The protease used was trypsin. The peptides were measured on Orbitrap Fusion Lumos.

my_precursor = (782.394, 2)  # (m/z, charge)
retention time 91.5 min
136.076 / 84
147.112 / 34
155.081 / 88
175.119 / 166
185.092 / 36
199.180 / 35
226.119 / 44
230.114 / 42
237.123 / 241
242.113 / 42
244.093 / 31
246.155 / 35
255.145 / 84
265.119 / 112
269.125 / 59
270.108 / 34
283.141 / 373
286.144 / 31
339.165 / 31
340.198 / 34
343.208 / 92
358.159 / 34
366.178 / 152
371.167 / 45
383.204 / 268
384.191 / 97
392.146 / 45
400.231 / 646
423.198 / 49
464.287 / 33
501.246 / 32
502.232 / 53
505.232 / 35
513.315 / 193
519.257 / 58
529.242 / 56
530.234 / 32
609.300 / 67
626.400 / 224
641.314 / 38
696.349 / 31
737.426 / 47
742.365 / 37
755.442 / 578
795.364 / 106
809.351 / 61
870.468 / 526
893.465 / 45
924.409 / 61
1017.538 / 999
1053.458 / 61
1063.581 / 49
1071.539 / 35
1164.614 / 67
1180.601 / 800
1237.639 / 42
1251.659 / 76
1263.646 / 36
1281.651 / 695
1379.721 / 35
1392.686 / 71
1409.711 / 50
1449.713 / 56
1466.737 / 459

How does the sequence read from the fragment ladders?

With a charge of 2+, the precursor at m/z 782.394 amounts to 1562.773 Da as a neutral molecule.

We read the y series from the C-terminus, starting from water plus a proton (19.018):
y1 175.119: +156.101 = R
y2 246.155: +71.036 = A
y4 400.231: +154.076 = a gap that could be G + P
y5 513.315: +113.084 = L/I
y6 626.400: +113.085 = L/I
y7 755.442: +129.042 = E
y8 870.468: +115.026 = D
y9 1017.538: +147.070 = F
y10 1180.601: +163.063 = Y
y11 1281.651: +101.050 = T
y12 1409.711: +128.060 = Q
y13 1466.737: +57.026 = G
Gap from the last y ion to MH+: 97.04 = P

For the b series, read from the N-terminus and start from a proton (1.007):
b2 155.081: +154.074 = a gap that could be G + P
b3 283.141: +128.060 = Q
b4 384.191: +101.050 = T
b 809.351: +425.160 = a stretch that the mass alone does not identify

Putting the steps together: PGQTYFDELL{154.076}AR. This is not a full sequence. Any L could be I.

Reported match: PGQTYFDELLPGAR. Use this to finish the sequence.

PG weighs 154.074, for the gap of 154.076.
Calculated mass 1562.773 Da; observed 1562.773 Da.

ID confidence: 99%
Matched peaks: 136.076: immonium Y; 155.081: b2; 175.119: y1; 226.119: int. PGA; 230.114: int. QT; 237.123: int. TY-CO; 246.155: y2; 255.145: a3; 265.119: int. TY; 283.141: b3; 358.159: int. DEL; 366.178: b4-H2O; 383.204: y4-NH3; 384.191: b4; 392.146: int. FDE; 400.231: y4; 505.232: int. FDEL; 513.315: y5; 529.242: b5-H2O; 626.400: y6; 696.349: y12-H2O^2; 737.426: y7-H2O; 755.442: y7; 809.351: b7; 870.468: y8; 1017.538: y9; 1180.601: y10; 1263.646: y11-H2O; 1281.651: y11; 1392.686: y12-NH3; 1409.711: y12; 1449.713: y13-NH3; 1466.737: y13